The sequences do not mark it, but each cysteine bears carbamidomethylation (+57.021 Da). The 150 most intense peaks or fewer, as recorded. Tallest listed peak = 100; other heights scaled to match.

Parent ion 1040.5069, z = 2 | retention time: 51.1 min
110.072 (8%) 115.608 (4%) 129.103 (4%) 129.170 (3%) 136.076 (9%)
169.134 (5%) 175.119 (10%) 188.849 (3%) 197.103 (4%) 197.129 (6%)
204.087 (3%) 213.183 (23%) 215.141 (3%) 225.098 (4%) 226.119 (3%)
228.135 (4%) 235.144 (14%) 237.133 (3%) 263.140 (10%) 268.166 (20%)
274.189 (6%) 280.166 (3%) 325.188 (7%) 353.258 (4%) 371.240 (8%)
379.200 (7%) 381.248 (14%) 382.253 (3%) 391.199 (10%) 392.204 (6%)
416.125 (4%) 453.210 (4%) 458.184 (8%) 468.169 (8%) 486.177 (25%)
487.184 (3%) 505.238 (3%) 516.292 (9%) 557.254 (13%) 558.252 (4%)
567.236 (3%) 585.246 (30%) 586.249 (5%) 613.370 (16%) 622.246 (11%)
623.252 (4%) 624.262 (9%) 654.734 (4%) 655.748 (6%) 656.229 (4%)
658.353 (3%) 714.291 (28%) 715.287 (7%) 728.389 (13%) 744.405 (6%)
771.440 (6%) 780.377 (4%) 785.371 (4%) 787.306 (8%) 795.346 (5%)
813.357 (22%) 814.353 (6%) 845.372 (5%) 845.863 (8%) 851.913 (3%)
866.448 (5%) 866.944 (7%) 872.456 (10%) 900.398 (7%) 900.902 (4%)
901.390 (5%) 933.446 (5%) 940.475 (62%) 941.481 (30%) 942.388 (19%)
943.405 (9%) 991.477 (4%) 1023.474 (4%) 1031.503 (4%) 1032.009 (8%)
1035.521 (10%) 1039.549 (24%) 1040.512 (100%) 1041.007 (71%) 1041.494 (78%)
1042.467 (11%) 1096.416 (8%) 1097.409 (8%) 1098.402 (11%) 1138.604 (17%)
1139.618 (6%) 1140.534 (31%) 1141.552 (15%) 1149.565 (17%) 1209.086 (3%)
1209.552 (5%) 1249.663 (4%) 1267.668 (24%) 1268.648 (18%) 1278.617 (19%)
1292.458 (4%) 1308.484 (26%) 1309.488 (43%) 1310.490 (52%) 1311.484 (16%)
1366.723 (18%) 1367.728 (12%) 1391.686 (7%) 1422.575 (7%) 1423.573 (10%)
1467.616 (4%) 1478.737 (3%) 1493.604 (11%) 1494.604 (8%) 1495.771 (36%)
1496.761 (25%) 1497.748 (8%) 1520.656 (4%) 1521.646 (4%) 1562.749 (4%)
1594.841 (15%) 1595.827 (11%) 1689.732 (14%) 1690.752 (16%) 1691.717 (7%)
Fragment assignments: 110.072: H immonium, 197.129: y2-18, 215.141: y2, 371.240: y3, 453.210: SHVE internal, 458.184: a4, 468.169: b4-18, 486.177: b4, 487.184: b4+i, 557.254: a5, 558.252: a5+i, 567.236: b5-18, 585.246: b5, 586.249: b5+i, 613.370: y5, 714.291: b6, 728.389: y6, 795.346: b7-18, 813.357: b7, 814.353: b7+i, 866.448: y15^2, 866.944: y15^2+i, 933.446: b16^2, 940.475: y8, 941.481: y8+i, 942.388: b8, 1023.474: b9-18, 1031.503: p-18^2, 1032.009: p-17^2, 1040.512: p^2, 1041.007: p^2+i, 1138.604: y10, 1139.618: y10+i, 1140.534: b10, 1249.663: y11-18, 1267.668: y11, 1366.723: y12, 1367.728: y12+i, 1467.616: b13, 1478.737: y13-17, 1495.771: y13, 1562.749: b14-18, 1594.841: y14
Ranking:
#1 TCSHVEVEVVPDDIERPV (prob. 99%)
Mods: only the fixed ones | Molecular formula: C88H142N24O32S | Calculated monoisotopic mass: 2078.9943 Da | Mass error: +2.4 ppm | Cleavages seen: 11 of 17 | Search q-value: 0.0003 | Source protein: Uncharacterized protein si:ch211-196f2.3 (si:ch211-196f2.3, A0AC58G481) | Termini: one end was not made by the enzyme | Residues the ladder does not order: T1-S3, P11-D12, I14-E15, P17-V18

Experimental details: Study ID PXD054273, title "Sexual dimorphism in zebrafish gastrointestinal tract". Species of origin: Danio rerio. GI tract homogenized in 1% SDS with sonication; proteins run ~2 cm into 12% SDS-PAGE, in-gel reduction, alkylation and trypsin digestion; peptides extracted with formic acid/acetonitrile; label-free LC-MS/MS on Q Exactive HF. The sample: material: gastrointestinal tract. Protein digestion was performed with trypsin. Acquisition details: instrument Q Exactive HF, fragmentation HCD.